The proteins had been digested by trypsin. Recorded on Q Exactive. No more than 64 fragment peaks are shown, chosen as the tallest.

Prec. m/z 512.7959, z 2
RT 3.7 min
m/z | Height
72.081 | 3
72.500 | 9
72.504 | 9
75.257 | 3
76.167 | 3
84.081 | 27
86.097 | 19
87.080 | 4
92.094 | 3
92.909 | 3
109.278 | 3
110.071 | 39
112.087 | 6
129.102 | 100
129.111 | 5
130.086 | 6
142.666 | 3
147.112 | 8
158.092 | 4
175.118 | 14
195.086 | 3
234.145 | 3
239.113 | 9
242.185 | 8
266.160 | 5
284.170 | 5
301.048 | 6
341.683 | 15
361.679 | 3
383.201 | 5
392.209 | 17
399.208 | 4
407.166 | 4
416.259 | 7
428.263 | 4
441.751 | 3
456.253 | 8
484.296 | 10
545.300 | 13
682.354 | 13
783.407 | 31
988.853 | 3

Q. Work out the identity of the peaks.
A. y1 +R = 175.12, y3 +QL = 416.26, y4 +E = 545.30, y5 +H = 682.35, y5 2+ = 341.68, y6 +T = 783.41, y6 2+ = 392.21, y7 2+ +K = 456.25, b2 +LK = 242.19, y1-NH3 = 158.09, y6-H2O 2+ = 383.20, internal TH = 239.11, Imm-K-NH3 = 84.08, Imm-L/I = 86.10, Imm-H = 110.07, Imm-R-NH3 = 112.09, Imm-R = 129.11

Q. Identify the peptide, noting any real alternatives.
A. LKTHEQLR (prob. 99%)

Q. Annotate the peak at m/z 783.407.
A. That's y6 at m/z 783.407, in other words the last 6 residues (THEQLR), charge 1+.

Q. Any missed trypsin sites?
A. 1 altogether: after K2.

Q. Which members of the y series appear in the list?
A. y1, y3, y4, y5, y6 and y7.